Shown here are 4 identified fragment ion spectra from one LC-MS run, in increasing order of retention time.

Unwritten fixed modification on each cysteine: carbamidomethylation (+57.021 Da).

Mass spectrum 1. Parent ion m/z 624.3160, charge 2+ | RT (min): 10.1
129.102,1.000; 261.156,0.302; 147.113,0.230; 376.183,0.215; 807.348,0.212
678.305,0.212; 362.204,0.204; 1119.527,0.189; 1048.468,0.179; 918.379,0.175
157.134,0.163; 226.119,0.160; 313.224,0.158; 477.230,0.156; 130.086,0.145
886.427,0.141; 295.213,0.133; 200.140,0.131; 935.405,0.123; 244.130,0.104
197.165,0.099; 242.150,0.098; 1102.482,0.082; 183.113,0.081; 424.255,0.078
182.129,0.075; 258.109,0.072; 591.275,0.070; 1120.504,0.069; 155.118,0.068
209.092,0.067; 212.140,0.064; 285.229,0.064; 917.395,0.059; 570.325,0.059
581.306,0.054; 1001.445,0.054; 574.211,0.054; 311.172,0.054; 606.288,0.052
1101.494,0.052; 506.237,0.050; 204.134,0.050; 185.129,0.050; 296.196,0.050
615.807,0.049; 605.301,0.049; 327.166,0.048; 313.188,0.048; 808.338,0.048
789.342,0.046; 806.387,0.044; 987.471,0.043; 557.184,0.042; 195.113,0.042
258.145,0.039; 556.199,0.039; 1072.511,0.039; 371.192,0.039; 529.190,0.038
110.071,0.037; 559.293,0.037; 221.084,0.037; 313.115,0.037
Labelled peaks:
ion	m/z
y1 +K	147.113
y2 +N	261.156
y3 +T	362.204
y4 +D	477.230
y5 +N	591.275
y6 +S	678.305
y7 +E	807.348
y8 +Q	935.405
y10 +AI	1119.527
b2 +KA	200.140
b3 +I	313.224
b5 +QE	570.325
b8 +SND	886.427
b9 +T	987.471
y1-H2O	129.102
y1-NH3	130.086
y2-NH3	244.130
y7-H2O	789.342
y8-H2O	917.395
y8-NH3	918.379
b2-H2O	182.129
b2-NH3	183.113
b3-H2O	295.213
b3-NH3	296.196
b4-NH3	424.255
a3	285.229
parent-NH3²⁺	615.807
internal-AI-CO	157.134
internal-AI	185.129
internal-IQ	242.150
internal-QE	258.109
internal-AIQ	313.188
internal-IQE	371.192
Sequence: KAIQESNDTNK
Certainty: 0.99
Other contenders: none in contention
Formula: C50H86N16O21
Mass error: +1.7 ppm
Protein match: UPF0729 protein C18orf32 (C18orf32, Q8TCD1)
Residues: 39-49

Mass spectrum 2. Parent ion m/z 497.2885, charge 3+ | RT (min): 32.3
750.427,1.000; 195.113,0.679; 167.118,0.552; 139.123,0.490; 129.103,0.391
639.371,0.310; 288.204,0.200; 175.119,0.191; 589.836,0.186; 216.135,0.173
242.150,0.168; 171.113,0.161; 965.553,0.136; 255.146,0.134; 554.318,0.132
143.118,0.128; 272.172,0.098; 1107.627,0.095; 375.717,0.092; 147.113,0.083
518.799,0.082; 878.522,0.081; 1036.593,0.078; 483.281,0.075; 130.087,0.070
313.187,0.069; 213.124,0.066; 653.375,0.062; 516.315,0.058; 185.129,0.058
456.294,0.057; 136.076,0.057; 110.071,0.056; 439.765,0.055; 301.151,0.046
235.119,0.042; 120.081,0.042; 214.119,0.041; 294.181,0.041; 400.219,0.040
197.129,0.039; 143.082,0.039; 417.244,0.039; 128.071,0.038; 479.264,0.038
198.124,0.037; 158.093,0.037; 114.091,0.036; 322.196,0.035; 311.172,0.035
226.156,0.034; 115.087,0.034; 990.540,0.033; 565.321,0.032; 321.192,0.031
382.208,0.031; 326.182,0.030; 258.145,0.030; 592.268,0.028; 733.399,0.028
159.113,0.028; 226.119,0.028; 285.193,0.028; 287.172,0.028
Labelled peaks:
ion	m/z
y1 +R	175.119
y2 +I	288.204
y3 +E	417.244
y4 +V	516.315
y5 +H	653.375
y6 +P	750.427
y6²⁺	375.717
y7 +K	878.522
y7²⁺	439.765
y8 +S	965.553
y8²⁺	483.281
y9 +A	1036.593
y9²⁺	518.799
y10 +A	1107.627
y10²⁺	554.318
y11²⁺ +A	589.836
y12²⁺ +V	639.371
b2 +[+42.0106]-VA	213.124
y1-NH3	158.093
y3-NH3	400.219
y6-NH3	733.399
b2-H2O	195.113
b3-H2O	294.181
b10-NH3²⁺	479.264
a1	114.091
a2	185.129
internal-AA-CO	115.087
internal-AA	143.082
internal-AV-CO	143.118
internal-AV	171.113
internal-SK-H2O	198.124
internal-AAA	214.119
internal-SK	216.135
internal-KP	226.156
internal-PH	235.119
internal-AVA	242.150
internal-ASK	287.172
internal-AAAS	301.151
internal-SKP	313.187
immonium H	110.071
Sequence: [+42.0106]-VAVAAASKPHVEIR
Certainty: 0.99
Other contenders: none in contention
Formula: C66H112N20O19
Mass error: +1.6 ppm
Protein match: Cellular retinoic acid-binding protein 1 (CRABP1, P29762)
Residues: 32-45

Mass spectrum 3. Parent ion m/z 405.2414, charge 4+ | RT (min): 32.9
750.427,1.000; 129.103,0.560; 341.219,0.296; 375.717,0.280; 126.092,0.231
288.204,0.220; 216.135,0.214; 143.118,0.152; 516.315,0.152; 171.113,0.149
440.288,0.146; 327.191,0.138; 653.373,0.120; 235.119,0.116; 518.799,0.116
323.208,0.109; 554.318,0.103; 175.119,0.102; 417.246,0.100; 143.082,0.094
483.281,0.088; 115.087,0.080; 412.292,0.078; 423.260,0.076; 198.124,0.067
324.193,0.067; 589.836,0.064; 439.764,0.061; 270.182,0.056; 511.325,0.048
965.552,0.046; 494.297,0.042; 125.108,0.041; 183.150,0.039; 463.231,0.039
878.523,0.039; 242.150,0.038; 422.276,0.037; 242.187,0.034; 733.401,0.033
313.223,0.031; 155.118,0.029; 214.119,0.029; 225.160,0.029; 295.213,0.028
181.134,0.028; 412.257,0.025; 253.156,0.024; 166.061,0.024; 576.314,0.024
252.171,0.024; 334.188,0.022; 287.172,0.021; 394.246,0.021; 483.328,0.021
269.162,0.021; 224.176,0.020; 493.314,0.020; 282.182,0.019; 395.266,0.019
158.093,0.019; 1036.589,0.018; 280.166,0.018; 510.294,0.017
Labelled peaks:
ion	m/z
y1 +R	175.119
y2 +I	288.204
y3 +E	417.246
y4 +V	516.315
y5 +H	653.373
y5²⁺	327.191
y6 +P	750.427
y6²⁺	375.717
y7 +K	878.523
y7²⁺	439.764
y8 +S	965.552
y8²⁺	483.281
y9 +A	1036.589
y9²⁺	518.799
y10²⁺ +A	554.318
y11²⁺ +A	589.836
b1 +[+42.0106]-K	171.113
b2 +V	270.182
b3 +A	341.219
b4 +V	440.288
b5 +A	511.325
y1-NH3	158.093
y6-NH3	733.401
b2-H2O	252.171
b2-NH3	253.156
b3-H2O	323.208
b3-NH3	324.193
b4-H2O	422.276
b4-NH3	423.260
b5-H2O	493.314
b5-NH3	494.297
a1	143.118
a2	242.187
a3	313.223
a4	412.292
a5	483.328
internal-AA-CO	115.087
internal-AA	143.082
internal-SK-H2O	198.124
internal-AAA	214.119
internal-SK	216.135
internal-PH	235.119
internal-AVA	242.150
internal-ASK-H2O	269.162
internal-ASK	287.172
internal-PHV	334.188
internal-PHVE	463.231
internal-PHVEI	576.314
Sequence: [+42.0106]-KVAVAAASKPHVEIR
Certainty: 0.99
Other contenders: none in contention
Formula: C72H124N22O20
Mass error: +0.2 ppm
Protein match: Cellular retinoic acid-binding protein 1 (CRABP1, P29762)
Residues: 31-45

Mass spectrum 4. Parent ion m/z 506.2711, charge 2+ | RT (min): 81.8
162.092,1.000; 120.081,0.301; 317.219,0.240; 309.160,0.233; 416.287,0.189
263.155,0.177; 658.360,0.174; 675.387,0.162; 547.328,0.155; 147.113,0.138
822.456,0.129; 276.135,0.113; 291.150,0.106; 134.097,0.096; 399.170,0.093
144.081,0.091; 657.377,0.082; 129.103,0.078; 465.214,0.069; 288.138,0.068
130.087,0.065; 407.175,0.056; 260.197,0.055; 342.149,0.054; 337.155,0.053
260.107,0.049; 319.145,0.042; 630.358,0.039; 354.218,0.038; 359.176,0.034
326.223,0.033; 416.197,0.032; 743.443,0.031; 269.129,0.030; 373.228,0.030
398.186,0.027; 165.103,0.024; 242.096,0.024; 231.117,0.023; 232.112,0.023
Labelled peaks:
ion	m/z
y1 +K	147.113
y2 +L	260.197
y3 +G	317.219
y4 +V	416.287
y5 +M	547.328
y6 +Q	675.387
y7 +F	822.456
b2 +[+42.0106]-FF	337.155
b3 +Q	465.214
y1-H2O	129.103
y1-NH3	130.087
y6-NH3	658.360
b2-H2O	319.145
a1	162.092
a2	309.160
internal-MV	231.117
internal-QM-CO	232.112
internal-QM	260.107
internal-FQ	276.135
internal-MVG	288.138
internal-QMV	359.176
internal-FQM	407.175
internal-QMVG	416.197
immonium F	120.081
Sequence: [+42.0106]-FFQMVGLK
Certainty: 0.99
Other contenders: none in contention
Formula: C49H74N10O11S
Mass error: +1.7 ppm
Protein match: Parvalbumin alpha (PVALB, P20472)
Residues: 30-37

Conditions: Origin (species): Homo sapiens. Recorded for this sample: clinical group: histologically normal; time: adult; material: retina; extract: SDS-PAGE gel protein fractionation; method: gel fractionation, LTQ Orbitrap Elite; fraction: 22. Protease: trypsin. Ion dissociation was performed by HCD.